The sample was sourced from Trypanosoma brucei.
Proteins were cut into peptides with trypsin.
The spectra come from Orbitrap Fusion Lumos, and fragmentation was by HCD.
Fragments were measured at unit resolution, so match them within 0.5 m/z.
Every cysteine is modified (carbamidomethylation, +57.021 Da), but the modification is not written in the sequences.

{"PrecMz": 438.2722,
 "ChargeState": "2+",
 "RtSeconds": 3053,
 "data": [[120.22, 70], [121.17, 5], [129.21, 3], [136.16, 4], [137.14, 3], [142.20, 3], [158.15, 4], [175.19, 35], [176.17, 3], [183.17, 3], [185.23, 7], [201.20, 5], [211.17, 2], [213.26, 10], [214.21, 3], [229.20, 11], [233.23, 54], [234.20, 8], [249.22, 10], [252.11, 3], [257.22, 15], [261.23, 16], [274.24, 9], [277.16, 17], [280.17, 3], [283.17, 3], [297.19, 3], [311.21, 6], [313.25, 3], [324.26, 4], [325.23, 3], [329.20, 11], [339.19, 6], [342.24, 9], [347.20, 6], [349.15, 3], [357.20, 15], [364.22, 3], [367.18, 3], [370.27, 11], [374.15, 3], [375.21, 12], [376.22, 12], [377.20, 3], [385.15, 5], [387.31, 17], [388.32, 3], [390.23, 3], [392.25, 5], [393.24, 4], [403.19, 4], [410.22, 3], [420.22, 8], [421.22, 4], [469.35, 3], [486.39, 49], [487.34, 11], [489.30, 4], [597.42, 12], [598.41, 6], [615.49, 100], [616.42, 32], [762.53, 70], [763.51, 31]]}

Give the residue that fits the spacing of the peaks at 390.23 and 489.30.
The interval measures 99.07 and matches valine (V), residue mass 99.07.

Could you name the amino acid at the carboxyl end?
R, arginine.

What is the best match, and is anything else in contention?
IFEVLVR
Estimated confidence: confident
Alternative assignments: none in contention

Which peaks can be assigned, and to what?
imm(F) = 120.22, y1-NH3 = 158.15, y1 = 175.19, a2 = 233.23, y2-NH3 = 257.22, b2 = 261.23, y2 = 274.24, y3-NH3 = 370.27, y3 = 387.31, y3 M+1 = 388.32, b3 = 390.23, y4-NH3 = 469.35, y4 = 486.39, y4 M+1 = 487.34, b4 = 489.30, y5-H2O = 597.42, y5 = 615.49, y5 M+1 = 616.42, y6 = 762.53, y6 M+1 = 763.51

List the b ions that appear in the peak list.
b2, b3 and b4.

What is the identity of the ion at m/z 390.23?
m/z 390.23 is due to b3, that is, the first 3 residues (IFE), charge 1+.